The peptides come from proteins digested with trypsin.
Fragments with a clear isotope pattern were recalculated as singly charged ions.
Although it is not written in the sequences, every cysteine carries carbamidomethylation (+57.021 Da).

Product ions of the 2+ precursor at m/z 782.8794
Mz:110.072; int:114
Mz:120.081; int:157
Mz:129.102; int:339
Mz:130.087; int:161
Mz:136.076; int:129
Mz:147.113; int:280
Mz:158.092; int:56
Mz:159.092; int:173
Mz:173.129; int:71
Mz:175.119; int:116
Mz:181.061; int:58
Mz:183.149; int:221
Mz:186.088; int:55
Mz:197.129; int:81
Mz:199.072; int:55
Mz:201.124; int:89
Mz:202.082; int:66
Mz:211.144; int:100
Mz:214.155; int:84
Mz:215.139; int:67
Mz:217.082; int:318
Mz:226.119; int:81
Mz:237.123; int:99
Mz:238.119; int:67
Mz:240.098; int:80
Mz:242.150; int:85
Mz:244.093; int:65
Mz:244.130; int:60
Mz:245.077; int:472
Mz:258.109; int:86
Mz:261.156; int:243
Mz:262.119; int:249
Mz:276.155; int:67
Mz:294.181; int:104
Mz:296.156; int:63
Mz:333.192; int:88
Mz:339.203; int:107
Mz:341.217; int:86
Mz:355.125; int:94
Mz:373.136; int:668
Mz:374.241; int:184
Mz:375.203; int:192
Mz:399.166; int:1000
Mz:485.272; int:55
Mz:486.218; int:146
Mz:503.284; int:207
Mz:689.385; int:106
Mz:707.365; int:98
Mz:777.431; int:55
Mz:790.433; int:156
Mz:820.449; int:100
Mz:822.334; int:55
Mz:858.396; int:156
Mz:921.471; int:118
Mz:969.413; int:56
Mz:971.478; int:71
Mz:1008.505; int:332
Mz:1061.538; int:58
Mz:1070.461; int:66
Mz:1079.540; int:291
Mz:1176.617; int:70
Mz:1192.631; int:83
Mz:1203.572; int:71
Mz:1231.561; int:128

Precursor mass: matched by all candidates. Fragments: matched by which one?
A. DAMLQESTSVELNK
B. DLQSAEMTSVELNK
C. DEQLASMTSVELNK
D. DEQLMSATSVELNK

C: DEQLASMTSVELNK. Matched fragment ions of the b and y series: 6 for A, 7 for B, 13 for C and 11 for D.

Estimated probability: 99%
Matched peaks: {"y(1)-H2O": 129.102, "y(1)-NH3": 130.087, "y(1)": 147.113, "int QL-CO": 214.155, "a(2)": 217.082, "int EQ-H2O": 240.098, "int QL": 242.150, "y(2)-NH3": 244.130, "b(2)": 245.077, "int EQ": 258.109, "y(2)": 261.156, "b(3)-H2O": 355.125, "b(3)": 373.136, "y(3)": 374.241, "y(4)-H2O": 485.272, "b(4)": 486.218, "y(4)": 503.284, "y(6)": 689.385, "y(7)": 790.433, "y(8)": 921.471, "y(9)": 1008.505, "y(10)-H2O": 1061.538, "y(10)": 1079.540, "y(11)": 1192.631}